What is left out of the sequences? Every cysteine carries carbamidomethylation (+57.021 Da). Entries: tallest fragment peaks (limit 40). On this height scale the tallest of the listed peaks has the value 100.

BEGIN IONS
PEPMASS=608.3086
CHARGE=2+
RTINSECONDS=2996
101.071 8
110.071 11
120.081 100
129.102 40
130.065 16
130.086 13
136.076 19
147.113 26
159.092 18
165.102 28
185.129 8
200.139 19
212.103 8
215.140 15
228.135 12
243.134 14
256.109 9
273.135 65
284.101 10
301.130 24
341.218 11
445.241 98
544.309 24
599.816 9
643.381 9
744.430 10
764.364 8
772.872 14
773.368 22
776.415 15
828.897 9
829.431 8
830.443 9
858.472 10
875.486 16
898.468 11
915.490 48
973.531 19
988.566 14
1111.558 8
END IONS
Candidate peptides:
1) NWGNTVVPNSK | 99%
Mods: none; Formula: C53H82N16O17; Calculated mass: 1214.6044 Da; Precursor mass error: -1.4 ppm; Explained intensity: 50%; Neutral mass: 1214.603 Da
Identified fragments: 147.113 = y1, 445.241 = y4, 544.309 = y5, 643.381 = y6, 744.430 = y7, 858.472 = y8, 915.490 = y9, 301.130 = b2, 129.102 = y1-H2O, 130.086 = y1-NH3, 898.468 = y9-NH3, 284.101 = b2-NH3, 273.135 = a2, 212.103 = int. PN, 159.092 = immonium W
Probably co-isolated: NLLVIESGKDK (2+), giving 228.135 = b2, 341.218 = b3, 776.415 = y7, 875.486 = y8, 988.566 = y9

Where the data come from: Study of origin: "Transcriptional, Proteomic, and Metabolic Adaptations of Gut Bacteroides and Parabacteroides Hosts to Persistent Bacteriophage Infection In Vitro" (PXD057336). For digestion, trypsin was used. MS2 spectra: HCD, acquired on Orbitrap Exploris 480.